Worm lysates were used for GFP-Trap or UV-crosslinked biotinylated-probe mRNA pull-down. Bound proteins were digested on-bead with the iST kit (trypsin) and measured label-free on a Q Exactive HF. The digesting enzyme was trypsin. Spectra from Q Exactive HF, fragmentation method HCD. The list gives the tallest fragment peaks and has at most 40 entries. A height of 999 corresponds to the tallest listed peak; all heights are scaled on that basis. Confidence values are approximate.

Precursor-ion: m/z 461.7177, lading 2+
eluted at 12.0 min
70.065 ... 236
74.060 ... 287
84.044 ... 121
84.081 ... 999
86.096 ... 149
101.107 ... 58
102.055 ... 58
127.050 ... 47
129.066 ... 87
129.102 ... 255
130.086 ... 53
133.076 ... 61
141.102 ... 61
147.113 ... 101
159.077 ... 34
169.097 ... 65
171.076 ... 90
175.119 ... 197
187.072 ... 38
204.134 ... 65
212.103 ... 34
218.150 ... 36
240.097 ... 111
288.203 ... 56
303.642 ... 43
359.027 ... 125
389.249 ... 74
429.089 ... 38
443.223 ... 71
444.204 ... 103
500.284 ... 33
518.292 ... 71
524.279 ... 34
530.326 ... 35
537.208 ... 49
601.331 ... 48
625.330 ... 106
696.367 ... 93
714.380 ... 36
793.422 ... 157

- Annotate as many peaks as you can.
    74.060 imm(T)
  84.044 imm(E-H2O)
  86.096 imm(L/I)
  102.055 a1
  175.119 y1
  240.097 b2-H2O
  288.203 y2
  389.249 y3
  500.284 y4-H2O
  518.292 y4
  601.331 y5-CH4SO

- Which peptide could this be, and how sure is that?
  {"EQM[Oxidation]ETIR": "high, 99%"}
Probably mixed in: KPATSYVR/2 at m/z 461.26, with y4 524.279, y5 625.330, y6 696.367, y7 793.422